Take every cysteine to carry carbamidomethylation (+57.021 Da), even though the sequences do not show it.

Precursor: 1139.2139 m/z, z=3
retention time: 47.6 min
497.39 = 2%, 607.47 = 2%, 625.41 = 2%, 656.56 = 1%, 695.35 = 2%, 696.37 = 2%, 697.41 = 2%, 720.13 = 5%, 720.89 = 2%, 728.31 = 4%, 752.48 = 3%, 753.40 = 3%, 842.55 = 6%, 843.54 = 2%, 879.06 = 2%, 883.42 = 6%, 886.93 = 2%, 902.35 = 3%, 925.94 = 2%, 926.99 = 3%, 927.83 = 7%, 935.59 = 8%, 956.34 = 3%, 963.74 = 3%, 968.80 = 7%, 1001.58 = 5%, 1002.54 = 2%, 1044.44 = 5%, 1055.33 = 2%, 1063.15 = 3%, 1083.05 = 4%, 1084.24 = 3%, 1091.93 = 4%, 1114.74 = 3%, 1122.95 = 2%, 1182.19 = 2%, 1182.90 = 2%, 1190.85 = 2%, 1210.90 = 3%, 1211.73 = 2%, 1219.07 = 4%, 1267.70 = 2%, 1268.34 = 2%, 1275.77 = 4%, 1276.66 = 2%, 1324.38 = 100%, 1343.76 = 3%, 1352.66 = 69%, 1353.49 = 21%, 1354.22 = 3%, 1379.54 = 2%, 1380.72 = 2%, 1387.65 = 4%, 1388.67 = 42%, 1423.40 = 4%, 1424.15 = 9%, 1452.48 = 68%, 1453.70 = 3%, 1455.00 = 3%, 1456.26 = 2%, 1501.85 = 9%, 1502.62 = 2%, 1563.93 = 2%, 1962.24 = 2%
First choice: no confident match
Observed mass: 3414.620 Da

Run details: Taxonomy: Mus musculus. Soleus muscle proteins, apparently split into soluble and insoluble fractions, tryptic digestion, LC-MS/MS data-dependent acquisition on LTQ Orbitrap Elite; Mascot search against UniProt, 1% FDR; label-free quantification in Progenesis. Sample conditions: strain: C57BL/6J; material: soleus muscle; treatment: hindlimb unloading. The proteins had been digested by trypsin. The instrument was LTQ Orbitrap Elite. Fragment masses are of low resolution, good to about 0.5 m/z.